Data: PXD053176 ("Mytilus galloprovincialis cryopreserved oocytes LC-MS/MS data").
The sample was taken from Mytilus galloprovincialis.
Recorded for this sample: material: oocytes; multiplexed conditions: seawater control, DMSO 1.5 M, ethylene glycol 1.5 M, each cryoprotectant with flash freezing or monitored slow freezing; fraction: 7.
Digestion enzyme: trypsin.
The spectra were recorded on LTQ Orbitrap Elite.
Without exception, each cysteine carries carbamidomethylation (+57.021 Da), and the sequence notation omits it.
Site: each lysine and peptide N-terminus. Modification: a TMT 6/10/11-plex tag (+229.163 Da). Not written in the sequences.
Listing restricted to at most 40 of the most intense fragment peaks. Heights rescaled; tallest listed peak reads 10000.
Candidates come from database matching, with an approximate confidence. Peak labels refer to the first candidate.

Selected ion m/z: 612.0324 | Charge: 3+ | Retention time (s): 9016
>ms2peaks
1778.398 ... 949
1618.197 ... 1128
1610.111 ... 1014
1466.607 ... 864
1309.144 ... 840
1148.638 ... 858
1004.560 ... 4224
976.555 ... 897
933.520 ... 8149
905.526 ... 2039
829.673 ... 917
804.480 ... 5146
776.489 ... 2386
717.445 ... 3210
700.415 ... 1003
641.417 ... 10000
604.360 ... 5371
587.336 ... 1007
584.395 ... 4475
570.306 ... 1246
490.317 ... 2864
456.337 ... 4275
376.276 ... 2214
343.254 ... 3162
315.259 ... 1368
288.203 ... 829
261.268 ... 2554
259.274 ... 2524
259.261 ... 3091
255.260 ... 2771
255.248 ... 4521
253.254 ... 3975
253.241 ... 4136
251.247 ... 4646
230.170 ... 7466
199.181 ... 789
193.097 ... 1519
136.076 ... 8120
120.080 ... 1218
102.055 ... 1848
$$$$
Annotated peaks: 376.276 [y_1 +K], 490.317 [y_2 +N], 604.360 [y_3 +N], 717.445 [y_4 +L], 343.254 [b_1 +L], 456.337 [b_2 +I], 584.395 [b_3 +Q], 641.417 [b_4 +G], 804.480 [b_5 +Y], 933.520 [b_6 +E], 1004.560 [b_7 +A], 587.336 [y_3-NH3], 700.415 [y_4-NH3], 315.259 [a_1], 776.489 [a_5], 905.526 [a_6], 102.055 [immonium E], 136.076 [immonium Y], 230.170 [intact tag]
Proposed peptides:
1) LIQGYEAILNNK - 99%
Chemical formula: C78[13C]8H142N18[15N]2O23
Calculated monoisotopic mass: 1833.0766 Da
Precursor mass error: -0.7 ppm
Bond coverage: 11 of 11
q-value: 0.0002
Measured neutral mass: 1833.075 Da
Residues whose order the peaks leave open: none